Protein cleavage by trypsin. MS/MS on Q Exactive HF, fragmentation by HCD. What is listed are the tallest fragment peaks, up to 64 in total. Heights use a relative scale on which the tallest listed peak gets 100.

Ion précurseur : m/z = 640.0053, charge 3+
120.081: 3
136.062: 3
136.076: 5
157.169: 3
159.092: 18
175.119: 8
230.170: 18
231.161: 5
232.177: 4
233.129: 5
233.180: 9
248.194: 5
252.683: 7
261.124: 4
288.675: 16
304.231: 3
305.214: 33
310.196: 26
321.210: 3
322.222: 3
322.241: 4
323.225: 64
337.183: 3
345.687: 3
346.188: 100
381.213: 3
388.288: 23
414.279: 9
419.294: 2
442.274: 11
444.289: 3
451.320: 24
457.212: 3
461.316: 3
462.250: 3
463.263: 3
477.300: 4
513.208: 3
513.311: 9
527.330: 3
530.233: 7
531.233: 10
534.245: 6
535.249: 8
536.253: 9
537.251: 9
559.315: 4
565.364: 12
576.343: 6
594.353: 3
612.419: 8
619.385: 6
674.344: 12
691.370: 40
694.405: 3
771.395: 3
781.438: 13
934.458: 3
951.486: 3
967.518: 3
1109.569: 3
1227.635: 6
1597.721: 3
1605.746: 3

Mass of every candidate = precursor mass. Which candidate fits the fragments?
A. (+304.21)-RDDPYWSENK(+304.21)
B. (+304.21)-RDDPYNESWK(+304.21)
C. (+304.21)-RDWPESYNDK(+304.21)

Option A. Count of matched b and y ions: 13 for A, 10 for B and 5 for C.

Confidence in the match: firm, 99%
Labelled peaks: [(136.076, "Imm-Y"), (159.092, "Imm-W"), (231.161, "b1^2"), (233.129, "internal PY-28"), (261.124, "internal PY"), (288.675, "b2^2"), (305.214, "cleaved tag"), (337.183, "b3-18^2"), (346.188, "b3^2"), (451.320, "y1"), (461.316, "b1"), (559.315, "b2-17"), (565.364, "y2"), (576.343, "b2"), (674.344, "b3-17"), (691.370, "b3"), (694.405, "y3"), (771.395, "b4-17"), (781.438, "y4"), (934.458, "b5-17"), (951.486, "b5"), (967.518, "y5"), (1227.635, "y7")]